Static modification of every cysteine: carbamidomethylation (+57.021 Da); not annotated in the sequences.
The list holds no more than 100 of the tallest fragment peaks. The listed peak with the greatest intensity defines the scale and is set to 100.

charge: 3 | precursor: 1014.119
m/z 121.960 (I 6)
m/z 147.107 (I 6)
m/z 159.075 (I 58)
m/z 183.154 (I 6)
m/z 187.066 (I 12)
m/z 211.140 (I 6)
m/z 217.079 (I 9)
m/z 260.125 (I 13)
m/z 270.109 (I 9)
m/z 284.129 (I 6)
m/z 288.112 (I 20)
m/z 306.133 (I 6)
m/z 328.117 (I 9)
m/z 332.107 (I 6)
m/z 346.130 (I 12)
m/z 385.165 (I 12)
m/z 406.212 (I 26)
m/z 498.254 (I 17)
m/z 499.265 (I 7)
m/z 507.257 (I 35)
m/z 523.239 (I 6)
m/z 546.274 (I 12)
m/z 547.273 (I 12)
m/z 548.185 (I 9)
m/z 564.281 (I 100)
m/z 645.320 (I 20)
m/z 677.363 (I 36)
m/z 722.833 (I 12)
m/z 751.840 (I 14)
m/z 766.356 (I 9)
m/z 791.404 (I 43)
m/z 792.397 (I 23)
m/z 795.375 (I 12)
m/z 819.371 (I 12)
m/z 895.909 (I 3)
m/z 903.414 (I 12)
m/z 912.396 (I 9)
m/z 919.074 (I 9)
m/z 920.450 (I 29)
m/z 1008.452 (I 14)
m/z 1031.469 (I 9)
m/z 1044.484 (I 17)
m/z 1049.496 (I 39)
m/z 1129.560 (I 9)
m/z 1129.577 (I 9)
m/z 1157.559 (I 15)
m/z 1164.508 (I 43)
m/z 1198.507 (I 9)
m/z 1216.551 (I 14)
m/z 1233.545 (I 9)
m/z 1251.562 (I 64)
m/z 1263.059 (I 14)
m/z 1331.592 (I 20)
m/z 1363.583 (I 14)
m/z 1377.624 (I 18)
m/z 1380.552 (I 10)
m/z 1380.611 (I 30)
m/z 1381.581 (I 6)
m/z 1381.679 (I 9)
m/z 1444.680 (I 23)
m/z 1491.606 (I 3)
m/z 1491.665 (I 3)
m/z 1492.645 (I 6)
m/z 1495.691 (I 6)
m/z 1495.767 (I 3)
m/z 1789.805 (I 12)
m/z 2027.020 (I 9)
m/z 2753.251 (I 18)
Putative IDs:
  TGEPLFSSHM[Oxidation]LDLSEESDEENIGTCVK, 99%
Modified residues: oxidation on M10
Chemical formula: C126H198N32O51S2
Share of listed intensity explained: 71%
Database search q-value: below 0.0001
Precursor neutral mass: 3039.335 Da
Order not shown by the fragments: T1-G2, S7-L11, C25-K27
Peaks accounted for: 406.212 y3, 507.257 y4, 564.281 y5, 677.363 y6, 791.404 y7, 920.450 y8, 1049.496 y9, 1164.508 y10, 1251.562 y11, 1380.611 y12, 1198.507 y21(2+), 2753.251 y24, 159.075 b2, 385.165 b4, 498.254 b5, 645.320 b6, 1216.551 b11, 1331.592 b12, 1444.680 b13, 722.833 b13(2+), 766.356 b14(2+), 1789.805 b16, 546.274 y5-H2O, 903.414 y8-NH3, 1031.469 y9-H2O, 1233.545 y11-H2O, 1363.583 y12-NH3, 1491.606 y13-H2O, 1263.059 y22-H2O(2+), 270.109 b3-H2O, 260.125 a3, 1008.452 p-NH3(3+), 332.107 internal-ESD

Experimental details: The sample: organism: Schwanniomyces etchellsii; strain: CECT 11406; material: yeast cells. The protease used was trypsin. Data were collected on TripleTOF 6600+.